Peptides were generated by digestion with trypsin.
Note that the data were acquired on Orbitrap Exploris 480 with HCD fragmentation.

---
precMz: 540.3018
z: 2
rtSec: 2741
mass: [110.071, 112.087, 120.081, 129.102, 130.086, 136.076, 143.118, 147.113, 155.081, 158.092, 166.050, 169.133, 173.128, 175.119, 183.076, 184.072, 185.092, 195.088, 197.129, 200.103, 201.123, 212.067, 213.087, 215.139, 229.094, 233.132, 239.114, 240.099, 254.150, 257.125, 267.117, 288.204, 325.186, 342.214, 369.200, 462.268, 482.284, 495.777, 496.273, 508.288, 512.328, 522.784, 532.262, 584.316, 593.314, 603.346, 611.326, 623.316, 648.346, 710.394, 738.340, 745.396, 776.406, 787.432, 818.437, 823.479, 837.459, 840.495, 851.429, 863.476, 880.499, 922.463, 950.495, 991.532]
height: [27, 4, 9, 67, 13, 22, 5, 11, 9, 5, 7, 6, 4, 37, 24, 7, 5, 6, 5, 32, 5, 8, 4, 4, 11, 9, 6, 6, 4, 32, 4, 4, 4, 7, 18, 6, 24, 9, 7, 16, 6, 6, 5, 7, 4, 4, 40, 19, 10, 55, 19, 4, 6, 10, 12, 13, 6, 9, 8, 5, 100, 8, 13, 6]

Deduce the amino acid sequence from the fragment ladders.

Precursor neutral mass is 1078.589 Da (m/z 540.3018, charge state 2+).

y ladder, read from the C-terminal end, beginning with water plus a proton (19.018):
y1 175.119: +156.101 = R
y3 369.200: +194.081 = a gap consistent with G + H
y4 482.284: +113.084 = L/I
y5 611.326: +129.042 = E
y6 710.394: +99.068 = V
y7 823.479: +113.085 = L/I
y8 880.499: +57.020 = G
Subtract the last y ion from the whole peptide (MH+): 199.10 = a gap consistent with A + Q

Series: b; read from: N-terminus; start: a proton (1.007):
b2 200.103: +199.096 = a gap consistent with A + Q
b3 257.125: +57.022 = G

Sequence with mass gaps: (199.096 Da)GLVEL(194.081 Da)R. Each L may be isoleucine.

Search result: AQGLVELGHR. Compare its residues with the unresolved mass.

The gap of 199.096 is AQ, calculated 199.096.
The gap of 194.081 is GH, calculated 194.080.
Its calculated mass is 1078.588 Da, and the precursor gives 1078.589.

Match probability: 0.99
Fragment assignments:
175.119: y(1) +R
369.200: y(3) +GH
482.284: y(4) +L
611.326: y(5) +E
710.394: y(6) +V
823.479: y(7) +L
880.499: y(8) +G
200.103: b(2) +AQ
257.125: b(3) +G
158.092: y(1)-NH3
593.314: y(5)-H2O
863.476: y(8)-NH3
991.532: y(9)-NH3
495.777: y(9)-H2O++
496.273: y(9)-NH3++
183.076: b(2)-NH3
239.114: b(3)-H2O
240.099: b(3)-NH3
195.088: internal-GH
110.071: H immonium
112.087: R-NH3 immonium